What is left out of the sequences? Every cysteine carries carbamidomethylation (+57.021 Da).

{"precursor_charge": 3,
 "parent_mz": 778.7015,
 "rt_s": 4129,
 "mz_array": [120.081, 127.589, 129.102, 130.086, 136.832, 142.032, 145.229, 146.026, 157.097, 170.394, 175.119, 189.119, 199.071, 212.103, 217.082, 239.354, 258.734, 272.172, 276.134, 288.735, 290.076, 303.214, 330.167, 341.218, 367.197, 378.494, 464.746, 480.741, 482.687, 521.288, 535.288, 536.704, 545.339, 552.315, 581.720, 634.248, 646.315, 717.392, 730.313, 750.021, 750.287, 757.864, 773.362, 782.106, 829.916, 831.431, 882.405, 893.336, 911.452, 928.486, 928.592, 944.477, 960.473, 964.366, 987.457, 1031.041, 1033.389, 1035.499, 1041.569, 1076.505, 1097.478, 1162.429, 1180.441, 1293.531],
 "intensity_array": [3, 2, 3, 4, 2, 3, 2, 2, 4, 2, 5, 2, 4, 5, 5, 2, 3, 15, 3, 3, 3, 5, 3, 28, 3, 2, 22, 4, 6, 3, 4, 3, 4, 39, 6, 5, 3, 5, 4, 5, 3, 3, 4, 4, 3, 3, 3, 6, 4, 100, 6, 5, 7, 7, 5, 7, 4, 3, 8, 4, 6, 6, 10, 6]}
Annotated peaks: 175.119: y1; 303.214: y2; 545.339: y4; 717.392: y6; 831.431: y7; 928.486: y8; 464.746: y8^2; 1041.569: y9; 521.288: y9^2; 634.248: b6; 893.336: b9; 964.366: b10; 1180.441: b12; 1293.531: b13; 911.452: y8-NH3; 1033.389: b11-H2O; 1162.429: b12-H2O; 199.071: int. SE-H2O; 212.103: int. PN; 217.082: int. SE; 330.167: int. SEL
Peptide matches:
  SP(ox)SM(ox)AQDSGASELLPNGDLEKR (prob. 70%)
Observed mass: 2333.083 Da

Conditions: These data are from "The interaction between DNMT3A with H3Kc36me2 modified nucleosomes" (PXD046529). Taxon: Homo sapiens. The sample: material: recombinant DNMT3A1 (1-427) in complex with H3Kc36me2 nucleosomes; treatment: EDC/sulfo-NHS cross-linking; extract: gel bands above DNMT3A1 1-427, tryptic digest. Digestion was done with trypsin. The instrument used was Orbitrap Fusion Lumos.